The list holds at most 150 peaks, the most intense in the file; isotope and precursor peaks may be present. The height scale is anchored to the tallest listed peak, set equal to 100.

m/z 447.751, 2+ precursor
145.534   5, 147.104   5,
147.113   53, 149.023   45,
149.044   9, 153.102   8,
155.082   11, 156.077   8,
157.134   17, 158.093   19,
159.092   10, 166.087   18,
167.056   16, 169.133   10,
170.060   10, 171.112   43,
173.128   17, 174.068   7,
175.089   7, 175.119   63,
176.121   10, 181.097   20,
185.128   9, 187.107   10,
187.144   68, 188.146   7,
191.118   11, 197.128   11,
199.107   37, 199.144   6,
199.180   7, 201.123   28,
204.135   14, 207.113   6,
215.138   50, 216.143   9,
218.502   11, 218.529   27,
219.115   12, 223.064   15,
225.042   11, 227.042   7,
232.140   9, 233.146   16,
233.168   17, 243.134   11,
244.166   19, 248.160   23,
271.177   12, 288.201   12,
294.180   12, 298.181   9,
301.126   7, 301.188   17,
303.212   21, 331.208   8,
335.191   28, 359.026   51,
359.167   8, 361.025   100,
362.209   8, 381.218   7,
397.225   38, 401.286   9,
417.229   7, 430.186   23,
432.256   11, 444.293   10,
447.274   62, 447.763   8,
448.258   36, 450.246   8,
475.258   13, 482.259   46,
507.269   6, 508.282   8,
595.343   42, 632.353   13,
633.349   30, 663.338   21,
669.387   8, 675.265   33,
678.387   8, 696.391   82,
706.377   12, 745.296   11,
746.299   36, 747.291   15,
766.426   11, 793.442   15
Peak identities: 147.113 [y1 +K] | 248.160 [y2 +T] | 335.191 [y3 +S] | 482.259 [y4 +F] | 595.343 [y5 +L] | 696.391 [y6 +T] | 793.442 [y7 +P] | 397.225 [y7^2+] | 199.107 [b2 +TP] | 678.387 [y6-H2O] | 181.097 [b2-H2O] | 171.112 [a2] | 362.209 [TLF internal]
Plausible peptides: {"TPTLFSTK": 0.99}
Modified residues: none
Formula: C41H67N9O13
Explained intensity: 25%
Bond coverage: 7 of 7
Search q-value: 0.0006
Measured neutral mass: 893.487 Da
Residues whose order the peaks leave open: none

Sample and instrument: Sample origin: Homo sapiens. The sample was digested using trypsin. The instrument was Q Exactive HF. Note that fragments of known charge are reported as if singly charged.